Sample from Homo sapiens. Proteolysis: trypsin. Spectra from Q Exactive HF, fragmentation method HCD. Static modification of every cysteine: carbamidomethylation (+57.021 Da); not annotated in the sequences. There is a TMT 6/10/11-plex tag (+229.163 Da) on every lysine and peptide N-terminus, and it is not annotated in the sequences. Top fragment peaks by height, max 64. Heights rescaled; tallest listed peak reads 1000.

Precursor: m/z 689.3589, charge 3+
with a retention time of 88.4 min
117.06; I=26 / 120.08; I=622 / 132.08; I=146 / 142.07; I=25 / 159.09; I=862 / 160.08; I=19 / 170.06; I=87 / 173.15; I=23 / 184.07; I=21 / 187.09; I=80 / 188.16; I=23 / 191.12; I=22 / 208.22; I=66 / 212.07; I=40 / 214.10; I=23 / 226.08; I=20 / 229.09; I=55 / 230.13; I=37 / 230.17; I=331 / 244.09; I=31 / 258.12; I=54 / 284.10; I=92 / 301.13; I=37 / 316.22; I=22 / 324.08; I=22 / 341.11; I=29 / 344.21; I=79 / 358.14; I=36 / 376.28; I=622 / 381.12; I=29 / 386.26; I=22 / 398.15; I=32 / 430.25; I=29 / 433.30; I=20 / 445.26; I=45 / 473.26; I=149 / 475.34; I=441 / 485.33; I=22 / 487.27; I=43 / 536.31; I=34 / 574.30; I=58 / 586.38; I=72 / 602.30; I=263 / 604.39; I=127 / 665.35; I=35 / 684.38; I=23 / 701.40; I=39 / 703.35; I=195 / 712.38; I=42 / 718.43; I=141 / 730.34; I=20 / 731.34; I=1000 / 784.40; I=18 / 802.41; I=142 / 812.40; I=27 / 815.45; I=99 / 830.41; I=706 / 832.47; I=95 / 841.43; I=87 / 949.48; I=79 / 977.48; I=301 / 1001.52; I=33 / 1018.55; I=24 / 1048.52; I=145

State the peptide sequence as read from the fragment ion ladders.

The neutral mass calculated from the precursor m/z 689.3589 and charge 3+ is 2065.055 Da.

Starting from water plus a proton (19.018), the y series reads from the C-terminus:
y1 376.28: +357.26 = K(+229.16)
y2 475.34: +99.06 = V
y3 604.39: +129.05 = E
y4 718.43: +114.04 = N
y5 832.47: +114.04 = N
y6 1018.55: +186.08 = W
Intact peptide (MH+) less the final y ion: 1047.51 = a gap of unknown composition

b series, N-terminal residue first, counted from a proton (1.007):
b1 344.21: +343.20 = N with the terminal +229.16
b2 473.26: +129.05 = E
b3 602.30: +129.04 = E
b4 731.34: +129.04 = E
b5 830.41: +99.07 = V
b6 977.48: +147.07 = F
b7 1048.52: +71.04 = A

Result: NEEEVFAWNNEVK, 2065.052 Da (calculated).

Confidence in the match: 99%
Fragment assignments: {"F immonium": 120.08, "W immonium": 159.09, "int(NE-H2O)": 226.08, "int(NN)": 229.09, "int(AW-CO)": 230.13, "whole tag": 230.17, "int(NE)": 244.09, "int(AW)": 258.12, "int(WN)": 301.13, "a1": 316.22, "b1": 344.21, "int(NNE)": 358.14, "y1": 376.28, "a2": 445.26, "b2": 473.26, "y2": 475.34, "a3": 574.30, "y3-H2O": 586.38, "b3": 602.30, "y3": 604.39, "y4-NH3": 701.40, "a4": 703.35, "y4": 718.43, "b4": 731.34, "a5": 802.41, "b5-H2O": 812.40, "y5-NH3": 815.45, "b5": 830.41, "y5": 832.47, "a6": 949.48, "b6": 977.48, "y6-NH3": 1001.52, "y6": 1018.55, "b7": 1048.52}